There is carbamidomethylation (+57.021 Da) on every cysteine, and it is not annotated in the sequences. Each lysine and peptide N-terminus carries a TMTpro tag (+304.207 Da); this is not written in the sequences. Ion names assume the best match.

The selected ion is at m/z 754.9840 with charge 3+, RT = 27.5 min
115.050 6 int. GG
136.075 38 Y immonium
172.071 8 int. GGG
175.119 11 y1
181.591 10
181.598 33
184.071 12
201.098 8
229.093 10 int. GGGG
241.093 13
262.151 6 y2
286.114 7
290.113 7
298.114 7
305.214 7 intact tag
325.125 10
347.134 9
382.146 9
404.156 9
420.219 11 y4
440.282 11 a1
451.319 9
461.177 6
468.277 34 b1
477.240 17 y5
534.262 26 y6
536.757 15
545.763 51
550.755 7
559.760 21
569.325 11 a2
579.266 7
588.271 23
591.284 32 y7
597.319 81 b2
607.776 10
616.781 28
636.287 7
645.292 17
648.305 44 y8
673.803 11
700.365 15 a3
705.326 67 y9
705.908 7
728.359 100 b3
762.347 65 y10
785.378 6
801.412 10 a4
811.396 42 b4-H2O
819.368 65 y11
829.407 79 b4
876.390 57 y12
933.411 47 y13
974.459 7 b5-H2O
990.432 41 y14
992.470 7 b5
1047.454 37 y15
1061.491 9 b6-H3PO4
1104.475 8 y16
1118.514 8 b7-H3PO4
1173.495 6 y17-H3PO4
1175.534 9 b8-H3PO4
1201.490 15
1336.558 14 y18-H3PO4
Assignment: YEMTYS[+79.9663]GGGGGGGGGGGGGTSR (99%)
Calculated mass: 2261.9333 Da; Matched intensity: 74%; Bond coverage: 20 of 21; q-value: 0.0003; Neutral mass: 2261.930 Da; Residues the ladder does not order: G19-T20

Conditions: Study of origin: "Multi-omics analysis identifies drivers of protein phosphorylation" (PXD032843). Sample source (organism): Mus musculus. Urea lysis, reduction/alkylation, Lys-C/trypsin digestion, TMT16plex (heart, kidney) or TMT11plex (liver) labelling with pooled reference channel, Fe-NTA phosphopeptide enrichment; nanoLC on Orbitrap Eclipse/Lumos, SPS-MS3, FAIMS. Recorded for this sample: strain: Collaborative Cross strains (mixed in multiplex); material: heart; treatment: fasted 6 hours; extract: Fe-NTA phosphopeptide enrichment; multiplexed samples: male and female mice of 58 Collaborative Cross strains plus pooled reference. Digestion was done with trypsin. Peptides were fragmented with HCD.